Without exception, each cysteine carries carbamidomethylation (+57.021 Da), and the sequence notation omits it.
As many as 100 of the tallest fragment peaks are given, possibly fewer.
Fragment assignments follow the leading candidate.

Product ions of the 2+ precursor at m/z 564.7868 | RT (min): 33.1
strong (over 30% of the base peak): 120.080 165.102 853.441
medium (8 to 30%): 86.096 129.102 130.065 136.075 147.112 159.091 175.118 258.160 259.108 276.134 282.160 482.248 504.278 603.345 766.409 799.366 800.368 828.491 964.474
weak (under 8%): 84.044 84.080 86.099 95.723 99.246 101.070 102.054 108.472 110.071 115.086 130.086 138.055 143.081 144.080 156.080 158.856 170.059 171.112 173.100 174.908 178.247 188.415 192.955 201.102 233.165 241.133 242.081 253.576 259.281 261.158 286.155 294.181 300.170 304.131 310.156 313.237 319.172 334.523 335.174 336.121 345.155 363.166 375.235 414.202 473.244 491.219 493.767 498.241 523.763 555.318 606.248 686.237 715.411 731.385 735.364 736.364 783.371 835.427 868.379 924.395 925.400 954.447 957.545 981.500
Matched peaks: 175.118 is y1 +R; 375.235 is y3 +SI; 504.278 is y4 +E; 603.345 is y5 +V; 766.409 is y6 +Y; 853.441 is y7 +S; 981.500 is y8 +Q; 276.134 is b2 +FQ; 363.166 is b3 +S; 835.427 is y7-H2O; 964.474 is y8-NH3; 482.248 is y8-H2O++; 259.108 is b2-NH3; 345.155 is b3-H2O; 335.174 is a3; 84.044 is imm(E-H2O); 86.096 is imm(L/I); 101.070 is imm(Q); 102.054 is imm(E); 120.080 is imm(F); 136.075 is imm(Y)
Suggested sequence: FQSYVESIR
Certainty: high, 99%
Other contenders: none
Molecular formula: C51H77N13O16 | Share of listed intensity explained: 49% | Measured neutral mass: 1127.559 Da | Residues the ladder does not order: S7-I8

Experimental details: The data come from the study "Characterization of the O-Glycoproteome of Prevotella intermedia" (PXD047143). Origin (species): Prevotella intermedia ATCC 25611 = DSM 20706. Recorded for this sample: strain: ATCC 25611. The proteins had been digested by trypsin. Mass spectrometer: Orbitrap Fusion Lumos.